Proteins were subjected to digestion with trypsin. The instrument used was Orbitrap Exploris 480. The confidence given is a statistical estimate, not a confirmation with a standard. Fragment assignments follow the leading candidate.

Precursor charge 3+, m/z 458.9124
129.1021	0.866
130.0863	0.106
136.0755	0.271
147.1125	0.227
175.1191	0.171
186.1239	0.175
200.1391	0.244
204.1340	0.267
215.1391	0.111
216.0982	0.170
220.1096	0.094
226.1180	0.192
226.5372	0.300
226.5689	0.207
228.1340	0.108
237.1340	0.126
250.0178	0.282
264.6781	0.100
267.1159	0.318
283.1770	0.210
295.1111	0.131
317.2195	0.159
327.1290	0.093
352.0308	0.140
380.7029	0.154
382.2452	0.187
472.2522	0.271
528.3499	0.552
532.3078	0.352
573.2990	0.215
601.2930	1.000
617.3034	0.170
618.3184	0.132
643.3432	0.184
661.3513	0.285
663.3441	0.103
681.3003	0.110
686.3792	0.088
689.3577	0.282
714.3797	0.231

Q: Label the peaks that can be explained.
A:
147.1125 → y1 +K
204.1340 → y2 +G
317.2195 → y3 +L
532.3078 → y5 +TN
661.3513 → y6 +E
472.2522 → b4
601.2930 → b5 +E
714.3797 → b6 +L
129.1021 → y1-H2O
130.0863 → y1-NH3
186.1239 → y2-H2O
643.3432 → y6-H2O
573.2990 → a5
686.3792 → a6

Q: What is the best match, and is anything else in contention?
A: VRSEELETNLGK (confidence 99%)